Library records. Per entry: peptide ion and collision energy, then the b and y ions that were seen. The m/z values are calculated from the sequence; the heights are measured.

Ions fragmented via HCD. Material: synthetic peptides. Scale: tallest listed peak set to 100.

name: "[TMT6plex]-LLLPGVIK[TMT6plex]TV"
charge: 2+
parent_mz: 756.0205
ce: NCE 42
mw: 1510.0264
MZ: [343.254, 456.338, 569.422, 576.392, 646.957, 689.476, 697.481, 723.497, 788.544, 822.565, 845.566, 935.649, 942.619, 1055.703, 1168.787]
int: [88, 100, 47, 22, 3, 14, 2, 7, 3, 6, 6, 3, 46, 6, 4]
ann: ["b1", "b2", "b3", "y3", "b8 2+", "y4", "b9 2+", "b5", "y5", "b6", "y6", "b7", "y7", "y8", "y9"]

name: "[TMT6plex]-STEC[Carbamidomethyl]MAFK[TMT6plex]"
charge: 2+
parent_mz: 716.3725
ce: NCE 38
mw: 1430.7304
MZ: [317.202, 376.276, 418.250, 523.344, 547.292, 594.381, 707.323, 725.422, 838.364, 885.452, 909.401, 1014.495, 1056.469, 1115.543]
int: [47, 100, 30, 69, 50, 60, 71, 27, 59, 31, 71, 17, 24, 18]
ann: ["b1", "y1", "b2", "y2", "b3", "y3", "b4", "y4", "b5", "y5", "b6", "y6", "b7", "y7"]

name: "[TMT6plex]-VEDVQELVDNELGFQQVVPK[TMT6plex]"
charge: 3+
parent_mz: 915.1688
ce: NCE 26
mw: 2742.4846
MZ: [376.276, 473.328, 572.397, 573.308, 671.465, 799.524, 927.582, 929.478, 1042.562, 1131.672, 1141.630, 1256.657, 1612.827, 1669.848]
int: [14, 100, 30, 2, 18, 11, 9, 9, 14, 9, 16, 7, 7, 5]
ann: ["y1", "y2", "y3", "b3", "y4", "y5", "y6", "b6", "b7", "y8", "b8", "b9", "b12", "b13"]

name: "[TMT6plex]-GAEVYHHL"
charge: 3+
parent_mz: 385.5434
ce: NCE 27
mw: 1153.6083
MZ: [132.102, 136.078, 269.161, 285.145, 287.192, 334.679, 358.229, 406.220, 443.735, 487.271, 569.283, 586.340, 668.352, 886.462]
int: [9, 34, 55, 17, 5, 6, 50, 26, 6, 100, 26, 27, 7, 8]
ann: ["y1", "imm. Y", "y2", "y4 2+", "b1", "y5 2+", "b2", "y3", "b6 2+", "b3", "y4", "b4", "y5", "b6"]

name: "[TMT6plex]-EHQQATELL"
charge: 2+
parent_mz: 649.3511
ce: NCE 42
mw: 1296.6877
MZ: [132.102, 245.186, 359.213, 376.698, 412.217, 462.740, 496.272, 527.262, 624.330, 752.389, 823.426, 924.474, 1053.516]
int: [6, 8, 29, 100, 33, 4, 65, 2, 38, 11, 4, 2, 1]
ann: ["y1", "y2", "b1", "b4 2+", "b5 2+", "b6 2+", "b2", "b7 2+", "b3", "b4", "b5", "b6", "b7"]

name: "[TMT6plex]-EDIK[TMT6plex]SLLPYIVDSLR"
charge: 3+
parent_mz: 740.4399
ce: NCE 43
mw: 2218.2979
MZ: [175.119, 288.203, 359.213, 375.235, 472.794, 474.240, 490.262, 516.310, 572.853, 587.324, 589.330, 629.395, 638.369, 677.921, 702.414, 759.453, 816.998, 865.478, 873.540, 923.042, 944.582, 962.531, 1031.614, 1075.615, 1144.698, 1188.699, 1257.782, 1275.731]
int: [77, 6, 20, 100, 21, 85, 9, 55, 66, 16, 12, 65, 2, 8, 13, 19, 4, 11, 7, 2, 8, 58, 13, 12, 6, 6, 5, 12]
ann: ["y1", "y2", "b1", "y3", "b4 2+", "b2", "y4", "b5 2+", "b6 2+", "b3", "y5", "b7 2+", "y11 2+", "b8 2+", "y6", "b9 2+", "y12 2+", "y7", "y13 2+", "b12 2+", "b4", "y8", "b5", "y9", "b6", "y10", "b7", "y11"]

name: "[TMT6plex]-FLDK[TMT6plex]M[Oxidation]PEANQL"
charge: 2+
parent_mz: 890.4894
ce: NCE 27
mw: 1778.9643
MZ: [260.160, 374.203, 377.239, 490.323, 555.325, 605.350, 668.373, 671.336, 703.891, 760.913, 818.371, 824.942, 962.608, 1109.643, 1175.629, 1290.656, 1335.738, 1403.740]
int: [7, 7, 22, 14, 18, 90, 48, 36, 32, 45, 6, 100, 12, 23, 36, 5, 5, 6]
ann: ["y2", "y3", "b1", "b2", "b5 2+", "b3", "b7 2+", "y6", "b8 2+", "b9 2+", "y7", "b10 2+", "b4", "b5", "y8", "y9", "b7", "y10"]

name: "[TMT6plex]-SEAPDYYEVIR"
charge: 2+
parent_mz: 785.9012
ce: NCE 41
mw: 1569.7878
MZ: [175.119, 288.203, 317.202, 387.271, 446.245, 516.314, 517.282, 614.335, 679.377, 729.362, 842.441, 892.425, 957.468, 1054.520, 1055.488, 1125.557, 1184.531, 1254.600]
int: [72, 11, 27, 30, 65, 7, 46, 2, 7, 100, 61, 47, 5, 11, 15, 11, 13, 2]
ann: ["y1", "y2", "b1", "y3", "b2", "y4", "b3", "b4", "y5", "b5", "y6", "b6", "y7", "y8", "b7", "y9", "b8", "y10"]